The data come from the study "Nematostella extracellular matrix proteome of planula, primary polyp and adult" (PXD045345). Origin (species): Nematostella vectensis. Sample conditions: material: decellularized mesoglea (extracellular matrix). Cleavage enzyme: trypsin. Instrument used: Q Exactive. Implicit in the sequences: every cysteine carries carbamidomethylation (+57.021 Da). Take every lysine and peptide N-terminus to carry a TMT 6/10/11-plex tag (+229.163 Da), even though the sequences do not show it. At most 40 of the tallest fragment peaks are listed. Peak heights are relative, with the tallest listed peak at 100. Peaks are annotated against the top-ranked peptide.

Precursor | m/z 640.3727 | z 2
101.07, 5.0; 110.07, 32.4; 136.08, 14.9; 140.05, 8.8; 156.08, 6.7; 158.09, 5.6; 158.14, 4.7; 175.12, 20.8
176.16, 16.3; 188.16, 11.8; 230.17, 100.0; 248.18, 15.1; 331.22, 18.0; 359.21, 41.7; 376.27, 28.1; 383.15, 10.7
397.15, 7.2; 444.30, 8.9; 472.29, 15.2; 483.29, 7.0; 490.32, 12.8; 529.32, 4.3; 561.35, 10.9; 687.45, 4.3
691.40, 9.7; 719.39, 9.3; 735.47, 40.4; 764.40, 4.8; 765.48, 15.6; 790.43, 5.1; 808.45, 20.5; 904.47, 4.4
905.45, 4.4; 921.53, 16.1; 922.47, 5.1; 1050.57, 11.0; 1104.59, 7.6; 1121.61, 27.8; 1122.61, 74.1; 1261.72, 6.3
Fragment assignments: {"y1": 376.27, "y2": 490.32, "y3": 561.35, "y5": 808.45, "y6": 921.53, "b1": 359.21, "b2": 472.29, "b3": 529.32, "b4": 719.39, "b5": 790.43, "b6": 904.47, "a1": 331.22, "a2": 444.30, "a4": 691.40, "cleaved tag": 230.17}
Best hit: EIGW(kyn)ANK
Probability: 0.90
Other contenders: -
Theoretical neutral mass: 1278.7338 Da | Error: -2.3 ppm | Share of listed intensity explained: 45% | Bonds covered: 6 of 6 | Source protein: Integrin beta (NEMVEDRAFT_v1g80868, A7RGD5) | Measured neutral mass: 1278.731 Da | Stretches of unproven order: none